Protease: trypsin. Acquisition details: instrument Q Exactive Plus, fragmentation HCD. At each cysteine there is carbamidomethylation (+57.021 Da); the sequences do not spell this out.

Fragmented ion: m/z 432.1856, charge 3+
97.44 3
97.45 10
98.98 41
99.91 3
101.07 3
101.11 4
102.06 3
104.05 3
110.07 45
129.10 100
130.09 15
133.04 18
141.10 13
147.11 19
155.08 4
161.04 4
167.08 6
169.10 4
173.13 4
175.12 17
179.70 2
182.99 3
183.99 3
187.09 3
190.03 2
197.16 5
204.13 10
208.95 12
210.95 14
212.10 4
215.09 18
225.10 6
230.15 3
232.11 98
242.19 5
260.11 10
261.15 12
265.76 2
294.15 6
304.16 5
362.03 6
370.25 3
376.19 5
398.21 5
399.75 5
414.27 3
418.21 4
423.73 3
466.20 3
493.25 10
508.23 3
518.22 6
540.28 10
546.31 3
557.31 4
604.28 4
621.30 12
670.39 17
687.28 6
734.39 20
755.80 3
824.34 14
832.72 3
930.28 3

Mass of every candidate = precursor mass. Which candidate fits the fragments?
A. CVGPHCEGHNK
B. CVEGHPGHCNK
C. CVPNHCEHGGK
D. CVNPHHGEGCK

Chosen: C (CVPNHCEHGGK).

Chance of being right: 99%
Annotated peaks:
Imm-K: 101.11
Imm-E: 102.06
Imm-H: 110.07
y1-H2O: 129.10
y1-NH3: 130.09
a1: 133.04
y1: 147.11
y2: 204.13
a2: 232.11
b2: 260.11
y3: 261.15
y4: 398.21
y9++: 518.22
y6: 687.28
y7: 824.34